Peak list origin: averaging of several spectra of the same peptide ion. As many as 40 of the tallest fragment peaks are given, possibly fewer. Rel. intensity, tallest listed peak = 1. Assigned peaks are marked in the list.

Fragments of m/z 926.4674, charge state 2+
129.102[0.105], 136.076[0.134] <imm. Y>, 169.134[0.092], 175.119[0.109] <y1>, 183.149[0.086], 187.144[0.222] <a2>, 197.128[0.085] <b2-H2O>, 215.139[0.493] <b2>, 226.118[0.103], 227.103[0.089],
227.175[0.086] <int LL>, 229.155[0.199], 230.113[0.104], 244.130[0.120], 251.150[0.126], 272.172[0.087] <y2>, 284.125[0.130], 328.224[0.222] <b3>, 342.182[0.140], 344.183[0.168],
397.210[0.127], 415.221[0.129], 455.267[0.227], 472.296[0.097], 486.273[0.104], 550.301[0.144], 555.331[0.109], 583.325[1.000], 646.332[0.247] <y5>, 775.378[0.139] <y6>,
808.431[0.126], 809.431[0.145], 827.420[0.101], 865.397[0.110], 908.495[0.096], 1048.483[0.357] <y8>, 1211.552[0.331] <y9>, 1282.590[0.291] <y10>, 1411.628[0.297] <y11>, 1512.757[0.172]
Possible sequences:
  TLLLEAYSWEYPNPR	0.99
Elemental formula: C87H126N20O25
Share of listed intensity explained: 43%
Order not fixed by the main ion series: T1-L2, S8-W9, Y11-N13

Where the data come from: Sample source (organism): Escherichia coli. Method used for fragmentation: HCD.